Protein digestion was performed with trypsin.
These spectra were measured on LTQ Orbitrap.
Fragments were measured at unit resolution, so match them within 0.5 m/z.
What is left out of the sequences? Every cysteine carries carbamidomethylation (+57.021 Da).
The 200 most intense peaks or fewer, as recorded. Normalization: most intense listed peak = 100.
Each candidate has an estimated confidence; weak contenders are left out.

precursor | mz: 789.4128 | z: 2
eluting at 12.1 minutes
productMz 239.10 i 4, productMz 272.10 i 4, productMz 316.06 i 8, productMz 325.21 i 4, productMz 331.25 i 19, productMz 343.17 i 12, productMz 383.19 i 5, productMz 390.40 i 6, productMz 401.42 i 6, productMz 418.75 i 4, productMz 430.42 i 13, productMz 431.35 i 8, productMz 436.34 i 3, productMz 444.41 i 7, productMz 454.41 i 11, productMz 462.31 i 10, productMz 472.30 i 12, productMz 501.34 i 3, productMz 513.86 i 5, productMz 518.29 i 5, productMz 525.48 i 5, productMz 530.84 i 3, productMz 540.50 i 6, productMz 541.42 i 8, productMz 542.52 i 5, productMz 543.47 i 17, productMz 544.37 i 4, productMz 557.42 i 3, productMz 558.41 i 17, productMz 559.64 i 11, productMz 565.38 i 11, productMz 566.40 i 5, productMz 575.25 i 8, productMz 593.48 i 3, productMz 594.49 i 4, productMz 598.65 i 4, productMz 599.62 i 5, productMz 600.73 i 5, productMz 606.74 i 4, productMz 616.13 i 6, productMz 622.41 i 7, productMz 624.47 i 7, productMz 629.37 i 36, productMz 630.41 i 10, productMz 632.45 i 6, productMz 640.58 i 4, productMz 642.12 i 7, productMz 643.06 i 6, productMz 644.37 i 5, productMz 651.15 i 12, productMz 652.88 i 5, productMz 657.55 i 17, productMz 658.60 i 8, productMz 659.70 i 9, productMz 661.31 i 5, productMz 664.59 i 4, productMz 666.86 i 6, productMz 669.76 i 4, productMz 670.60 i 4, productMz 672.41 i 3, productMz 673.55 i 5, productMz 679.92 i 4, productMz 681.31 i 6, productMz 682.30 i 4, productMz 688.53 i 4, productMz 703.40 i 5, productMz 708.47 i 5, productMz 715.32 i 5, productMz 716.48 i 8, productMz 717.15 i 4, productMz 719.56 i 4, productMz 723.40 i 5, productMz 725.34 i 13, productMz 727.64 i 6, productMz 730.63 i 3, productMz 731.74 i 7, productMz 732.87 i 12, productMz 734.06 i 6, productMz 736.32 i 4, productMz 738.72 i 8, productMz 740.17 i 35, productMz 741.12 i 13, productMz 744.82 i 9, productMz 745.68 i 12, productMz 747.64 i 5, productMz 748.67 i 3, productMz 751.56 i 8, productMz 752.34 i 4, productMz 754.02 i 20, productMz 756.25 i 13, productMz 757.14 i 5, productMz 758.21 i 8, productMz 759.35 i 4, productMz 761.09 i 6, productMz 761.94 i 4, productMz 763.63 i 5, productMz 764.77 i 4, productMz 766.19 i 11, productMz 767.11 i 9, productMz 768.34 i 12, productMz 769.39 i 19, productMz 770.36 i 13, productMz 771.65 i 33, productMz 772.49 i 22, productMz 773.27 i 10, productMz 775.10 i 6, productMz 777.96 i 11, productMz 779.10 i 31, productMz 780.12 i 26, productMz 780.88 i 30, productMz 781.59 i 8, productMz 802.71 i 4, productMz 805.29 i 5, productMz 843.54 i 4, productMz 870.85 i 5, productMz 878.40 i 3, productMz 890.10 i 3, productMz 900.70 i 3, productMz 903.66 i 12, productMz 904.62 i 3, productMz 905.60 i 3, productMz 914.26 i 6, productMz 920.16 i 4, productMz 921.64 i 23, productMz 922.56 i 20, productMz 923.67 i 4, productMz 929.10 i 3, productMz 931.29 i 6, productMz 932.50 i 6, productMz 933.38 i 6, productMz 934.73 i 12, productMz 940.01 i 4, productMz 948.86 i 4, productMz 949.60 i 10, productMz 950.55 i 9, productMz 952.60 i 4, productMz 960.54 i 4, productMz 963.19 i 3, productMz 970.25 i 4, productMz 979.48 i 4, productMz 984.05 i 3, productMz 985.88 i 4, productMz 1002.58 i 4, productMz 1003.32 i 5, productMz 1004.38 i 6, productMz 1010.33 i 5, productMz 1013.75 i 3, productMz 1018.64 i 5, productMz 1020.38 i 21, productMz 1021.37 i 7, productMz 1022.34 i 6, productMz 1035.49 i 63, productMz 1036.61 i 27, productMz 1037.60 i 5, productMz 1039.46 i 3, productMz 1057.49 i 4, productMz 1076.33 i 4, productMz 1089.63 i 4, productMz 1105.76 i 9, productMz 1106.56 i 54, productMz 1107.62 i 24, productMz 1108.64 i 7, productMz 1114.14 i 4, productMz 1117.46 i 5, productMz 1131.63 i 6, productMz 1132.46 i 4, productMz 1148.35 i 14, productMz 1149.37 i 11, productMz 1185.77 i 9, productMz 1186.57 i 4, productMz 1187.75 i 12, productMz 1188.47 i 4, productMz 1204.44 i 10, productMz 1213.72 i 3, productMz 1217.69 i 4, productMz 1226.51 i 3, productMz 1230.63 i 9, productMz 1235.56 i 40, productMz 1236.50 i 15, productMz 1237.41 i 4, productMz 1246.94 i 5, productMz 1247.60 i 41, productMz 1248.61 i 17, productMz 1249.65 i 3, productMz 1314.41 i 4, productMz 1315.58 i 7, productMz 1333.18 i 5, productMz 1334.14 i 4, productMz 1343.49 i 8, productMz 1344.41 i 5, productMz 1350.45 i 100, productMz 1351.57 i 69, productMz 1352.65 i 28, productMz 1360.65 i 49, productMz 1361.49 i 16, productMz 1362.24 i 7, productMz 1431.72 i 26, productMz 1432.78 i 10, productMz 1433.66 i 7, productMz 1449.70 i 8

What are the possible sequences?
VKDEANEYAQVLAK
Match confidence: 99%

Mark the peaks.
325.21 -> b3-18, 331.25 -> y3, 343.17 -> b3, 430.42 -> y4, 472.30 -> b4, 558.41 -> y5, 629.37 -> y6, 630.41 -> y6 13C, 740.17 -> y13^2, 768.34 -> b7-18, 769.39 -> b7-17, 1020.38 -> b9, 1021.37 -> b9 13C, 1035.49 -> y9, 1036.61 -> y9 13C, 1106.56 -> y10, 1107.62 -> y10 13C, 1148.35 -> b10, 1149.37 -> b10 13C, 1230.63 -> b11-17, 1235.56 -> y11, 1236.50 -> y11 13C, 1247.60 -> b11, 1248.61 -> b11 13C, 1350.45 -> y12, 1351.57 -> y12 13C, 1360.65 -> b12, 1361.49 -> b12 13C, 1431.72 -> b13, 1432.78 -> b13 13C